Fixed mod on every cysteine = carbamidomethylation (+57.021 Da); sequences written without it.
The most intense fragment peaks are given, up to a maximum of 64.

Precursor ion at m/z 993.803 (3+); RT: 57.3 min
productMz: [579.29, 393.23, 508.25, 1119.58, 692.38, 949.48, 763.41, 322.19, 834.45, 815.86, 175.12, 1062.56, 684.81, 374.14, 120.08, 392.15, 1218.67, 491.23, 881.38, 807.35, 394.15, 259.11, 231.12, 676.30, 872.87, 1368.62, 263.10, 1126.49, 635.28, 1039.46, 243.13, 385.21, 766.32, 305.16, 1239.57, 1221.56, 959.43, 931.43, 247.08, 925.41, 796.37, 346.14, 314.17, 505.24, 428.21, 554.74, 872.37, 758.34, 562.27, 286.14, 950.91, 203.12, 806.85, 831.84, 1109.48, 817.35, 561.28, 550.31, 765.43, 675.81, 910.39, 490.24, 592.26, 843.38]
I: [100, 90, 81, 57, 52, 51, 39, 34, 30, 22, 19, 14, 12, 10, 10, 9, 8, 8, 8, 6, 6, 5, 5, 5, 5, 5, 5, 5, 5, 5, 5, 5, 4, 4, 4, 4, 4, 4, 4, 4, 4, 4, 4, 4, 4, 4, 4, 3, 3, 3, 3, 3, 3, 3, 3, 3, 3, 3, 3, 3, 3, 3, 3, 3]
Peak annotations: 120.08 -> imm. F | 175.12 -> y1 | 203.12 -> int MV-CO | 231.12 -> int MV | 243.13 -> int LE | 247.08 -> int MD | 263.10 -> int FD | 286.14 -> int GID | 305.16 -> y2-NH3 | 314.17 -> b3 | 322.19 -> y2 | 346.14 -> int DMV | 374.14 -> int EFD-H2O | 385.21 -> int VGID | 392.15 -> int EFD | 393.23 -> y3 | 394.15 -> int FDM | 490.24 -> y4-H2O | 491.23 -> y4-NH3 | 508.25 -> y4 | 550.31 -> b5 | 554.74 -> b10-H2O^2+ | 562.27 -> y5-NH3 | 579.29 -> y5 | 675.81 -> b12-H2O^2+ | 676.30 -> b12-NH3^2+ | 684.81 -> b12^2+ | 692.38 -> y6 | 763.41 -> y7 | 796.37 -> b7 | 806.85 -> b14-H2O^2+ | 807.35 -> b14-NH3^2+ | 815.86 -> b14^2+ | 834.45 -> y8 | 872.37 -> b15-H2O^2+ | 872.87 -> b15-NH3^2+ | 881.38 -> b15^2+ | 925.41 -> b8 | 949.48 -> y9 | 950.91 -> b17-NH3^2+ | 959.43 -> b17^2+ | 1039.46 -> b9 | 1062.56 -> y10 | 1119.58 -> y11 | 1126.49 -> b10 | 1221.56 -> b11-H2O | 1239.57 -> b11 | 1368.62 -> b12
Suggested sequence: VDVVHMDENSLEFDMVGIDAAIAN[+0.9840]AFR [99%]
PTMs: deamidation on N24 | Formula: C129H199N33O44S2 | Theoretical neutral mass: 2978.3790 Da | Intensity explained: 93% | From protein: DNA-directed RNA polymerases I and III subunit RPAC1 (POLR1C, O15160) | Location: 51-77 | Taxon: Homo sapiens | Residues whose order the peaks leave open: V1-V3, V4-H5, M6-D7, F13-D14

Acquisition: Sample origin: Homo sapiens. The peptides result from digestion with trypsin. Tandem mass spectra were obtained by HCD.